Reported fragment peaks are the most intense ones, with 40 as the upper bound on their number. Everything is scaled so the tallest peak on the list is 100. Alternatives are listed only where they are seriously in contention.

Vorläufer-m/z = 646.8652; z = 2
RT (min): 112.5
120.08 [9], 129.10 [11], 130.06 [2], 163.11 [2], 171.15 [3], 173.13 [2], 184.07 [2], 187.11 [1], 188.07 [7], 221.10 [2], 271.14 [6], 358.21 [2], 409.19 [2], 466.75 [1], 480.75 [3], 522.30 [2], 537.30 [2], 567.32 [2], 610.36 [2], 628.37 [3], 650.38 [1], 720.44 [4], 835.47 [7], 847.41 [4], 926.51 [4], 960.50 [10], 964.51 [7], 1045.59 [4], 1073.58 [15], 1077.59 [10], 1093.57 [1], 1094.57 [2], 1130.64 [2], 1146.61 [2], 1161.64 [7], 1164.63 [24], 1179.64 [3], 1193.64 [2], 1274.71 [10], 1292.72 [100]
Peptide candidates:
1) KSLEDVVRAYL (secure, 99%)
Molecular formula: C58H97N15O18
Monoisotopic mass: 1291.7136 Da
Bond coverage: 6 of 10
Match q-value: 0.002
Species: Homo sapiens
Order not shown by the fragments: R8-L11
Peaks accounted for:
120.08 [9] n/a, 129.10 [11] n/a, 130.06 [2] n/a, 163.11 [2] n/a, 171.15 [3] n/a, 173.13 [2] n/a, 184.07 [2] n/a, 187.11 [1] n/a, 188.07 [7] n/a, 221.10 [2] n/a, 271.14 [6] n/a, 358.21 [2] n/a, 409.19 [2] n/a, 466.75 [1] n/a, 480.75 [3] n/a, 522.30 [2] y4, 537.30 [2] n/a, 567.32 [2] n/a, 610.36 [2] n/a, 628.37 [3] n/a, 650.38 [1] n/a, 720.44 [4] y6, 835.47 [7] y7, 847.41 [4] n/a, 926.51 [4] n/a, 960.50 [10] n/a, 964.51 [7] y8, 1045.59 [4] n/a, 1073.58 [15] n/a, 1077.59 [10] y9, 1093.57 [1] n/a, 1094.57 [2] n/a, 1130.64 [2] n/a, 1146.61 [2] n/a, 1161.64 [7] n/a, 1164.63 [24] y10, 1179.64 [3] n/a, 1193.64 [2] n/a, 1274.71 [10] n/a, 1292.72 [100] parent

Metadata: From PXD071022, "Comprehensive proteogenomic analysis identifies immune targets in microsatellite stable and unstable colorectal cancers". The material is from Homo sapiens. Sample details: material: primary tumor tissue (colon); clinical group: colorectal adenocarcinoma; extract: HLA class I peptides (W6/32 immunoprecipitation). Digestion protocol: none (no protease). The spectra were recorded on Orbitrap Ascend.